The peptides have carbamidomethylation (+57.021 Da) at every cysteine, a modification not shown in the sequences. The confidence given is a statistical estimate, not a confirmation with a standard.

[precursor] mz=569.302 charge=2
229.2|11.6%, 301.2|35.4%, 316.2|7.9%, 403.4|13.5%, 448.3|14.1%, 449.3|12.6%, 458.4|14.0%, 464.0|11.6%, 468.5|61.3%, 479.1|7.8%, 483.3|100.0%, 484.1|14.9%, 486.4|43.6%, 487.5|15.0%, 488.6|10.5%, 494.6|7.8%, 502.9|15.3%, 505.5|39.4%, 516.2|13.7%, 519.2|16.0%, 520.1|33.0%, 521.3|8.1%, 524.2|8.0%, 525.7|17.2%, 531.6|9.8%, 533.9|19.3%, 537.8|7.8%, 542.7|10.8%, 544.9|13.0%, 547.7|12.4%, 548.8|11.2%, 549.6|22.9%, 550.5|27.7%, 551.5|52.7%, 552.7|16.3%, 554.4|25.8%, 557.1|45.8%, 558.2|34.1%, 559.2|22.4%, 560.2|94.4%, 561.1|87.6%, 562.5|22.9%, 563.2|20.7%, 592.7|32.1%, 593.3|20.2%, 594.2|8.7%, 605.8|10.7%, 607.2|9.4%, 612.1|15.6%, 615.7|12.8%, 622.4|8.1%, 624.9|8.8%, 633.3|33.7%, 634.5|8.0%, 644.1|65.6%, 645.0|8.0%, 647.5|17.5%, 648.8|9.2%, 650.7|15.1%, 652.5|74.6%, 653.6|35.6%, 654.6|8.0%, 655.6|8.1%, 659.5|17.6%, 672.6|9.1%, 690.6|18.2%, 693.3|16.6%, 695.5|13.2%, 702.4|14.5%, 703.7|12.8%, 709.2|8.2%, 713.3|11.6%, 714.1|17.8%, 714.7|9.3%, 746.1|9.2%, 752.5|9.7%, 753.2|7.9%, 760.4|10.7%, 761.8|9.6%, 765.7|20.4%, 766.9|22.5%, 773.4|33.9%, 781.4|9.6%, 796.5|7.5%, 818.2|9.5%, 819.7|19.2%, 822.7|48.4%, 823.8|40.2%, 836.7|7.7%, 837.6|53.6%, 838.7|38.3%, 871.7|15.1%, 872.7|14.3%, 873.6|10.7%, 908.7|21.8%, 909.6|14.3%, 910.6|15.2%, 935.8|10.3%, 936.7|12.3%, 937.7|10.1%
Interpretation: SDLGLFGFPGK
How sure: very high
Modified residues: none | Chemical formula: C54H80N12O15 | Calculated monoisotopic mass: 1136.5866 Da | Intensity explained: 29% | Bond coverage: 7 of 10 | Measured neutral mass: 1136.589 Da | Order not shown by the fragments: S1-D2, P9-K11
Peak assignments: 560.2 (precursor-18^2); 652.5 (y6); 468.5 (y9^2 or b5-18); 837.6 (b8); 822.7 (y8); 486.4 (b5); 505.5 (y5); 653.6 (y6 iso1); 301.2 (y3); 633.3 (b6); 765.7 (y7); 690.6 (b7); 487.5 (b5 iso1); 448.3 (y4); 935.8 (y9); 672.6 (b7-18); 316.2 (b3)

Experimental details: Species of origin: Selaginella moellendorffii. Conditions of this sample: run type: fraction series; material: green tissue; extract: native protein extract, size exclusion chromatography; fraction: SEC fraction 30. The proteins had been digested by trypsin. The peptides were measured on Orbitrap Fusion Lumos. Fragment tolerance: 0.5 m/z.